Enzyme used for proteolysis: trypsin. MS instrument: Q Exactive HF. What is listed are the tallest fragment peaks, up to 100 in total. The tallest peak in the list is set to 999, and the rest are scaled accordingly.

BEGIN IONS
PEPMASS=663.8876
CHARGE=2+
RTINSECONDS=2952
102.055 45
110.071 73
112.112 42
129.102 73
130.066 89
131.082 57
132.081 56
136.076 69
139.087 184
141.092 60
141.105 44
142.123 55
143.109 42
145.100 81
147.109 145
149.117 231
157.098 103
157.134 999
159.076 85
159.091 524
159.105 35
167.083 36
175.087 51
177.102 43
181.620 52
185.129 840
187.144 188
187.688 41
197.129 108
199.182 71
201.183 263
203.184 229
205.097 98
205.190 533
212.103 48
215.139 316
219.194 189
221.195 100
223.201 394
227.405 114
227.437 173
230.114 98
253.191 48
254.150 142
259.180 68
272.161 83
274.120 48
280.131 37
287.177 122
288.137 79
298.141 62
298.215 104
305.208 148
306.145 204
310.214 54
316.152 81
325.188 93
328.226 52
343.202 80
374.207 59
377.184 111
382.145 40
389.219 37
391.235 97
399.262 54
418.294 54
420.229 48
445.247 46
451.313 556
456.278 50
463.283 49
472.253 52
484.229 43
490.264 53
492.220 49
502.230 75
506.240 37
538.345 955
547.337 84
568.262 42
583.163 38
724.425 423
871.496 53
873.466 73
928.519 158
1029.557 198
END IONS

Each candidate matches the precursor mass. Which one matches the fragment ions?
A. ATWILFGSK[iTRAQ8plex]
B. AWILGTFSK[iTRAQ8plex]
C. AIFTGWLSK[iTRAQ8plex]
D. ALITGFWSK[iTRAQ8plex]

ALITGFWSK[iTRAQ8plex], option D. Matching b and y ions: 3 for A, 2 for B, 4 for C and 10 for D.

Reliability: almost certain, 99%
Annotated peaks: 157.134 (a2), 538.345 (y2), 185.129 (b2), 451.313 (y1), 159.091 (Imm-W), 724.425 (y3), 215.139 (int IT), 306.145 (int TGF), 1029.557 (y6), 187.144 (int IT-28), 928.519 (y5), 254.150 (int ITG-18), 197.129 (int IT-18), 298.215 (b3), 205.097 (int GF), 159.076 (int TG), 272.161 (int ITG), 131.082 (int TG-28), 399.262 (b4), 871.496 (y4), 456.278 (b5), 492.220 (int TGFW), 274.120 (int WS), 177.102 (int GF-28)